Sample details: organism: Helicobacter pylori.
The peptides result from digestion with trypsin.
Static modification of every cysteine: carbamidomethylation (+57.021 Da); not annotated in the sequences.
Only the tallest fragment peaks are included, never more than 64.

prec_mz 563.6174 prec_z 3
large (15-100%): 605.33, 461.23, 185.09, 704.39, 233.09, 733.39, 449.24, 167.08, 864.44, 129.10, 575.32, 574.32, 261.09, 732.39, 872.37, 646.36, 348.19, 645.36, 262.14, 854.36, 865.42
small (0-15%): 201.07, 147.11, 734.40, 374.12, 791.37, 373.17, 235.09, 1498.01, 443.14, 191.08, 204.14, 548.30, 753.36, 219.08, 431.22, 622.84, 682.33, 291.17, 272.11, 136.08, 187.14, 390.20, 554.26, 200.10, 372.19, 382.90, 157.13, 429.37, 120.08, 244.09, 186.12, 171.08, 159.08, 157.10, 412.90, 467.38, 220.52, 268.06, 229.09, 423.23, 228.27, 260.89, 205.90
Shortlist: {"NNNHYQTLVGVTGSGK": 0.99}
Modified residues: none
Calculated mass: 1687.8278 Da
Intensity explained: 31%
Backbone bonds with an ion: 10 of 15
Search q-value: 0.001
From protein: UvrABC system protein B (uvrB, P94846)
Protein positions: 29-44
Organism: Helicobacter pylori
Residues whose order the peaks leave open: N3-T7
Labelled peaks:
| m/z | ion |
|---|---|
| 129.10 | y(1)-H2O |
| 136.08 | imm Y |
| 147.11 | y(1) |
| 186.12 | y(2)-H2O |
| 204.14 | y(2) |
| 229.09 | b(2) |
| 291.17 | y(3) |
| 348.19 | y(4) |
| 431.22 | y(5)-H2O |
| 449.24 | y(5) |
| 548.30 | y(6) |
| 605.33 | y(7) |
| 704.39 | y(8) |
| 854.36 | b(7)-H2O |
| 872.37 | b(7) |
Apparently also in the isolation window: EMMSAIAQDK, 2+, precursor 562.26. Ions: b(2) 261.09, y(2) 262.14, y(3) 390.20, y(4) 461.23, y(5) 574.32, y(6) 645.36, y(7) 732.39